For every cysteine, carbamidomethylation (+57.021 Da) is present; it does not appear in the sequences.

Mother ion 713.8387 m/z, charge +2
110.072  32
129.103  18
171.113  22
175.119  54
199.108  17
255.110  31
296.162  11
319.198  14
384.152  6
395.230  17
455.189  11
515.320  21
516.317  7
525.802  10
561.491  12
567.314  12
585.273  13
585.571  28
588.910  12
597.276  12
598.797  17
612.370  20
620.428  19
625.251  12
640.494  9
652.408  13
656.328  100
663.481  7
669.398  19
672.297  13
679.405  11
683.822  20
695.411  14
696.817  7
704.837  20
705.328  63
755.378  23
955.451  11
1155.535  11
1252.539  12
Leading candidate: DREAAEGLGSHER - 99%
Mods: none; Chemical formula: C56H91N21O23; Calculated mass: 1425.6597 Da; Matched intensity: 54%; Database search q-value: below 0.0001; Organism: Mus musculus; Neutral mass: 1425.663 Da; Order taken from the database: E3-A4, A5-E6, G7-L8, G9-E12
Marked peaks: 656.328 y12²⁺ | 705.328 precursor-NH3²⁺ | 175.119 y1 | 110.072 imm H | 255.110 b2-NH3 | 755.378 y7 | 171.113 GL internal | 704.837 precursor-H2O²⁺ | 672.297 b6 | 585.273 y5 | 1252.539 b12 | 955.451 y9 | 1155.535 y11 | 455.189 b4-NH3 | 384.152 b3-NH3

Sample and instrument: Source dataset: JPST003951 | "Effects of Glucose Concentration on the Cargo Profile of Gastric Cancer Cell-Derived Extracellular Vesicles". Organism(s): Mus musculus. Conditions of this sample: strain: GAN-KP gastric cancer cells; material: extracellular vesicles from conditioned medium. Peptides were produced with trypsin as the protease. The instrument was Q Exactive.